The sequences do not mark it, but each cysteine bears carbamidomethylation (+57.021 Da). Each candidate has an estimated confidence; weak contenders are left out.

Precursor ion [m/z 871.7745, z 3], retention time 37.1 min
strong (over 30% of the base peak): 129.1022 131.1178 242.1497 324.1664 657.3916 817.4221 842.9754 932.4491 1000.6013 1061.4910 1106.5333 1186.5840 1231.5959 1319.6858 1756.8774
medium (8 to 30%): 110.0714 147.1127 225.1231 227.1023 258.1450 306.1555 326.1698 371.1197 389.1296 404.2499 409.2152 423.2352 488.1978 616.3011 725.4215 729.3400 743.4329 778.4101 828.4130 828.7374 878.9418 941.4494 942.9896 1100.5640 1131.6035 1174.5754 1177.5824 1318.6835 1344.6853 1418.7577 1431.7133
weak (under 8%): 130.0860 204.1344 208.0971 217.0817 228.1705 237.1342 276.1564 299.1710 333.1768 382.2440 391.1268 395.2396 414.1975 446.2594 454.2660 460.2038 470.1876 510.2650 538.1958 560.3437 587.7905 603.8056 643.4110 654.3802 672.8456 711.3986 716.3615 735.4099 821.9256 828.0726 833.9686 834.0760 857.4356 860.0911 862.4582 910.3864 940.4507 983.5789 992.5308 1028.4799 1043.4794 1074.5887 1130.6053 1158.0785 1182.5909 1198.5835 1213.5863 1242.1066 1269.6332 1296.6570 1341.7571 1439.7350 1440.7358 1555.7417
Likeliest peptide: LQGDSEVKPEVSLGLEDCPGVKEK
Probability correct: 99%
PTMs: only the fixed ones
Mass error: +0.5 ppm
Intensity explained: 55%
Bonds covered: 19 of 23
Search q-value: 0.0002
Organism: Homo sapiens
Measured neutral mass: 2612.302 Da
Order taken from the database: S5-E6, P9-V11, G20-V21
Annotation: 147.11 [y1+], 276.16 [y2+], 404.25 [y3+], 560.34 [y5+], 657.39 [y6+], 817.42 [y7+], 409.22 [y7++], 932.45 [y8+], 1061.49 [y9+], 1174.58 [y10+], 587.79 [y10++], 1231.60 [y11+], 616.30 [y11++], 1344.69 [y12+], 672.85 [y12++], 1431.71 [y13+], 716.36 [y13++], 1756.88 [y16+], 878.94 [y16++], 942.99 [y17++], 992.53 [y18++], 1100.56 [y20++], 1158.08 [y21++], 1186.58 [y22++], 834.08 [y23+++], 242.15 [b2+], 299.17 [b3+], 414.20 [b4+], 729.34 [b7+], 857.44 [b8+], 1182.59 [b11+], 1269.63 [b12+], 1439.74 [b14+], 129.10 [y1-H2O+], 130.09 [y1-NH3+], 258.15 [y2-H2O+], 1043.48 [y9-H2O+], 1213.59 [y11-H2O+], 1177.58 [y22-H2O++], 1242.11 [y23-NH3++], 225.12 [b2-NH3+], 217.08 [int. SE], 227.10 [int. PE], 228.17 [int. VK], 326.17 [int. PEV], 382.24 [int. PGVK], 389.13 [int. GDSE], 454.27 [int. EVKP], 1440.74 [b14+ iso1]
Another precursor seems to contribute: VSHVSTGGGASLELLEGK, charge 2, m/z 870.96; its peaks: 204.13 [y2+], 324.17 [b3+], 333.18 [y3+], 423.24 [b4+], 446.26 [y4+], 510.27 [b5+], 940.45 [b11+], 1130.61 [y12+], 1318.68 [y14+]

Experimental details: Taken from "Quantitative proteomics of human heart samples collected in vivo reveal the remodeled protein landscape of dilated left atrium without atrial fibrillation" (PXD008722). Origin (species): Homo sapiens. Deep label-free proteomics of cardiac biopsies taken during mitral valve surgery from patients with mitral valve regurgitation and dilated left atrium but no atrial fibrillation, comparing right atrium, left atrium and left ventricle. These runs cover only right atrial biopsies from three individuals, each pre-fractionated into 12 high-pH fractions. Experimental condition: material: right atrium biopsy; clinical group: mitral valve regurgitation; fraction: 1. The proteins had been digested by trypsin. Setup: Q Exactive, HCD.